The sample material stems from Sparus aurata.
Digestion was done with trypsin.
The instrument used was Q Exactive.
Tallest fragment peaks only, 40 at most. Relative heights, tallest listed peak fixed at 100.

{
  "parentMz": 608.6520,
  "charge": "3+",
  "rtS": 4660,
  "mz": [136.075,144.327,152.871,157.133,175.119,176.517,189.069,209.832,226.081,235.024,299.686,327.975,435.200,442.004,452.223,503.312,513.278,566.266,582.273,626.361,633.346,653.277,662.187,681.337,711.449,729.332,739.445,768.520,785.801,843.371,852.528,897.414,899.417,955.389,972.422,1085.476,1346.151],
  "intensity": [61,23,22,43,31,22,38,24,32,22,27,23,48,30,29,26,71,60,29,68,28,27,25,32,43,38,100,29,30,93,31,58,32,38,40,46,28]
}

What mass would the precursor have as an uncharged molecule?
1822.934 Da; that is (m/z − 1.00728) times 3.

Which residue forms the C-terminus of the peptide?
Arginine [R].

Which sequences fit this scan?
LRNELLLENYNNYR 99%

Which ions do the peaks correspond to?
739.445 -> b6, 843.371 -> y6, 513.278 -> b4, 626.361 -> b5, 136.075 -> imm(Y), 566.266 -> y4, 435.200 -> y3-NH3, 711.449 -> a6, 972.422 -> y7, 729.332 -> y5, 955.389 -> y7-NH3, 175.119 -> y1, 852.528 -> b7, 452.223 -> y3

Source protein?
Myosin-9 (MYH9, A0A671YF00), residues 292 to 305.